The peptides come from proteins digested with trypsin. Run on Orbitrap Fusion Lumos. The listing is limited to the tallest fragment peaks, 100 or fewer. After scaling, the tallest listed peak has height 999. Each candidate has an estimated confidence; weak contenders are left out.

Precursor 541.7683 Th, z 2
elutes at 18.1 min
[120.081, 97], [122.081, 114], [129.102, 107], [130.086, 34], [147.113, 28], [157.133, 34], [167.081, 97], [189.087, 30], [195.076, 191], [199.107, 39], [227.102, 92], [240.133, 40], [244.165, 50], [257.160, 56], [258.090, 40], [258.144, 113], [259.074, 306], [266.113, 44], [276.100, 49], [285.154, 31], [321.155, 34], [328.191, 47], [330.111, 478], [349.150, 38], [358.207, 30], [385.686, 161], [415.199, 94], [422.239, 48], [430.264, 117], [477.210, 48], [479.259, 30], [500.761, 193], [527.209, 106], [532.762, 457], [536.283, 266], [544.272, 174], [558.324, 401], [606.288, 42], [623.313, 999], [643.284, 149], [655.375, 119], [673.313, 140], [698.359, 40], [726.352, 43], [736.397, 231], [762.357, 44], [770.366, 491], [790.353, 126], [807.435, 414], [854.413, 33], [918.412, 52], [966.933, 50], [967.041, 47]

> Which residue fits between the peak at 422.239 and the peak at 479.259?
Subtraction gives 57.020, which matches the residue mass of glycine (G) (57.021).

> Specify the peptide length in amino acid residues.
Its length is 10 residues.

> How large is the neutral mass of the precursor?
Multiplying (m/z − 1.00728) by 2 gives a neutral mass of 1081.522 Da.

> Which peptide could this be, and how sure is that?
QM(ox)AISGGFQK (very high)

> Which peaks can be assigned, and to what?
imm F (120.081); y1-H2O+ (129.102); y1-NH3+ (130.086); y1+ (147.113); y2-H2O+ (257.160); b2-H2O+ (258.090); y2-NH3+ (258.144); b2-NH3+ (259.074); b2+ (276.100); b3-NH3+ (330.111); SGGF internal (349.150); y3+ (422.239); y4+ (479.259); precursor-H2O++ (532.762); y5+ (536.283); y6-NH3+ (606.288); y6+ (623.313); b7-H2O+ (643.284); y7+ (736.397); b8-H2O+ (790.353); y8+ (807.435); b9-H2O+ (918.412)

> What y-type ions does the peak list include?
y1, y3, y4, y5, y6, y7 and y8.

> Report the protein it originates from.
aspartate--tRNA ligase (SS50377_10899, V6M612), residues 269 to 278.